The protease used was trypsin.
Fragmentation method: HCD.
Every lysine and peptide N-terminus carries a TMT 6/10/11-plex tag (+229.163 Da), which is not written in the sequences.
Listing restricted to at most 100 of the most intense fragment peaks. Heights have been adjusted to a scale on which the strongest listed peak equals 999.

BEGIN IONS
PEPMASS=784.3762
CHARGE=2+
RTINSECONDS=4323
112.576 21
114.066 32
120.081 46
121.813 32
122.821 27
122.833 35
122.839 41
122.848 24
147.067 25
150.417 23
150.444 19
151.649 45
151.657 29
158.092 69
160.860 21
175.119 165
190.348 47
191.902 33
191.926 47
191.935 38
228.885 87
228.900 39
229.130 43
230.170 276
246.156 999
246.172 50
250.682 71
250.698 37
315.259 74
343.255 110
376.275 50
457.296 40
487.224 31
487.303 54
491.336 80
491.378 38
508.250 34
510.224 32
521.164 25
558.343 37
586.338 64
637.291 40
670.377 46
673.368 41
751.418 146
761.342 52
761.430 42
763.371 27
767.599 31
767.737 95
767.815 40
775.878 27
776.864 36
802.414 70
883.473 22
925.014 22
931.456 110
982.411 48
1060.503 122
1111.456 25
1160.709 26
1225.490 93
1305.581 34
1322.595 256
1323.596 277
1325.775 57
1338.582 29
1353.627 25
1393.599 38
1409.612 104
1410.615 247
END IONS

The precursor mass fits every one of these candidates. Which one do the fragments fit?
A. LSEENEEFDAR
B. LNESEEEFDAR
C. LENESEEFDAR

Answer: B

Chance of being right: 99%
What each peak is: imm(F) (120.081); y1-NH3 (158.092); y1 (175.119); y2-NH3 (229.130); cleaved tag (230.170); y2 (246.156); a1 (315.259); b1 (343.255); b2 (457.296); y4 (508.250); a3 (558.343); b3 (586.338); y5 (637.291); b4 (673.368); b5 (802.414); b6 (931.456); y8 (982.411); b7 (1060.503); y9 (1111.456); y10 (1225.490); b9-NH3 (1305.581); b9 (1322.595); b9 isotope (1323.596)